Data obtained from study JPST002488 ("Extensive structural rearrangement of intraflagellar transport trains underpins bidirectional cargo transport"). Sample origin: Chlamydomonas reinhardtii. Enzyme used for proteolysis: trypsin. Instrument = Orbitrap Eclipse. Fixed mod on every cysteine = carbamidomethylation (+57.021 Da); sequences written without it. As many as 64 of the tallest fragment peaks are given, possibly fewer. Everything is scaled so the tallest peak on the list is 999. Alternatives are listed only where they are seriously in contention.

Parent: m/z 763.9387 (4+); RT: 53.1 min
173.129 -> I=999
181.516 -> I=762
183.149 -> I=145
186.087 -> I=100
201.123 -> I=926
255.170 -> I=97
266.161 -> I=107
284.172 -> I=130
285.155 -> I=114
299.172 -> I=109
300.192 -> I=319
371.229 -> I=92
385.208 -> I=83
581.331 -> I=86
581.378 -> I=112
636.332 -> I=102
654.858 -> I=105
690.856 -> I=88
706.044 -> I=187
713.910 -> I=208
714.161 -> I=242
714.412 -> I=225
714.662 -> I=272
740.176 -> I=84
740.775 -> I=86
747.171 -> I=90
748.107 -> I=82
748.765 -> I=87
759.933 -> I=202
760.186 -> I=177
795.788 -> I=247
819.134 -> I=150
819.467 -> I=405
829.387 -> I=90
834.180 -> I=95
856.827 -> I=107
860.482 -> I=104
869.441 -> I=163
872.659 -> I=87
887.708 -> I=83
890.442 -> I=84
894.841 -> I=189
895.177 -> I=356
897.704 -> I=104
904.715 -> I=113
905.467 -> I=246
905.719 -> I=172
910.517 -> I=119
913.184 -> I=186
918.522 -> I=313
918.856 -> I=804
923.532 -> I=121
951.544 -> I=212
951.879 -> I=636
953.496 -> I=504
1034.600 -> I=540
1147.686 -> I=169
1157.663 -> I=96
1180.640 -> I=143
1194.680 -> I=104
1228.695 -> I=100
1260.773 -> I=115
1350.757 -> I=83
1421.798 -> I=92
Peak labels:
284.172	y2
581.378	y5
1034.600	y9
1147.686	y10
1260.773	y11
819.134	y22 3+
856.827	y23 3+
894.841	y24 3+
918.522	y25 3+
951.544	y26 3+
713.910	y26 4+
201.123	b2
300.192	b3
371.229	b4
266.161	y2-H2O
581.331	b6-NH3
173.129	a2
285.155	internal-VAN
299.172	internal-ANL
714.161	y26 4+ 13C
714.412	y26 4+ 13C2
714.662	y26 4+ 13C3
819.467	y22 3+ 13C
895.177	y24 3+ 13C
918.856	y25 3+ 13C
951.879	y26 3+ 13C
Putative peptide: SLVANLAAANNFKLDHLLLPENLALLHK, 90%
PTMs: none; Formula: C140H230N38O38; Calculated mass: 3051.7233 Da; Precursor mass error: +0.8 ppm; Explained intensity: 59%; Backbone bonds with an ion: 10 of 27; Stretches of unproven order: S1-L2, A7-L17, P20-L23, A24-L26, H27-K28